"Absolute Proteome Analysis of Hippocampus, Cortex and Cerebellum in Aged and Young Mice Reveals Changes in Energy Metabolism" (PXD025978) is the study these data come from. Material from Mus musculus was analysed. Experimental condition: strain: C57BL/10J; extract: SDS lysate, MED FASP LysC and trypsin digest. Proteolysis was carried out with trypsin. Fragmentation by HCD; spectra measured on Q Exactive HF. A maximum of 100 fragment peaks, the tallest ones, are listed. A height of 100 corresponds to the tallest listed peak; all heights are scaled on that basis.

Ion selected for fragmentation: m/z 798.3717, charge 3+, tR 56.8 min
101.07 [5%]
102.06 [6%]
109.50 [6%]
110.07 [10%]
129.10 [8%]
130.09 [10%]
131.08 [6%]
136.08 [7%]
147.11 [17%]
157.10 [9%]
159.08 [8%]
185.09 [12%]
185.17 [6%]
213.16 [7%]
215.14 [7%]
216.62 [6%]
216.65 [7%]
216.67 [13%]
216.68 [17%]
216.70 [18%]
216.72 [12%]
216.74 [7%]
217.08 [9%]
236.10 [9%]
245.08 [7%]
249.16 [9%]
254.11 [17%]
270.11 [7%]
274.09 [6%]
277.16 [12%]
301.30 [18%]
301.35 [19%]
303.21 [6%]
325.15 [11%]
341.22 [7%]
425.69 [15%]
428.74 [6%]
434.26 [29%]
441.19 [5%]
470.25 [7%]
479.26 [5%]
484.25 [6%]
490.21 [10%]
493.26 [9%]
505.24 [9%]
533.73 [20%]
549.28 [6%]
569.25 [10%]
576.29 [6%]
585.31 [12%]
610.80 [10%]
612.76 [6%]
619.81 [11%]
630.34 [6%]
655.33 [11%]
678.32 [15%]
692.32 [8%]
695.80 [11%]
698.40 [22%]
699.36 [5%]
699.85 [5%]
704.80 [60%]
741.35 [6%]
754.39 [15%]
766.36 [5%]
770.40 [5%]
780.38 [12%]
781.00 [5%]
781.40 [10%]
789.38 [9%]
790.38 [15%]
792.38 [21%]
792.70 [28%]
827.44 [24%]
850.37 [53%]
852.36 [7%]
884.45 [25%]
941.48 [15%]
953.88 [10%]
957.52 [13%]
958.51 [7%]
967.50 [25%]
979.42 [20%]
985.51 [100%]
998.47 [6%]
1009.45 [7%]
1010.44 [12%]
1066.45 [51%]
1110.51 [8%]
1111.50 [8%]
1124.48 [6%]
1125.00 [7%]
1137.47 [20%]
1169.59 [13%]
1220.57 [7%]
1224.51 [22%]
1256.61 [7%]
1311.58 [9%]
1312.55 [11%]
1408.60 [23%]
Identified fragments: 147.11 y1 +K; 303.21 y2 +R; 434.26 y3 +M; 549.28 y4 +D; 678.32 y5 +E; 850.37 y7 +GD; 425.69 y7^2; 979.42 y8 +E; 490.21 y8^2; 1066.45 y9 +S; 533.73 y9^2; 1137.47 y10 +A; 569.25 y10^2; 1224.51 y11 +S; 612.76 y11^2; 1408.60 y13 +PS; 704.80 y13^2; 585.31 b4; 698.40 b5 +L; 827.44 b6 +E; 884.45 b7 +G; 985.51 b8 +T; 493.26 b8^2; 1169.59 b10 +PS; 1256.61 b11 +S; 129.10 y1-18; 130.09 y1-17; 695.80 y13-18^2; 967.50 b8-18; 484.25 b8-18^2; 576.29 b10-18^2; 619.81 b11-18^2; 655.33 b12-18^2; 102.06 a1; 957.52 a8; 792.38 p-18^3; 792.70 p-17^3; 131.08 int GT-28; 157.10 int PS-28; 159.08 int GT; 185.09 int PS; 217.08 int SE; 245.08 int DE
Candidate peptides:
  ERWLLEGTPSSASEGDEDMRK (prob. 99%)
Calculated monoisotopic mass: 2392.0965 Da
Matched intensity: 61%
Cleavages seen: 15 of 20
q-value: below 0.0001
Protein: Paralemmin-1 (Palm, Q9Z0P4)
Position in protein: 52-72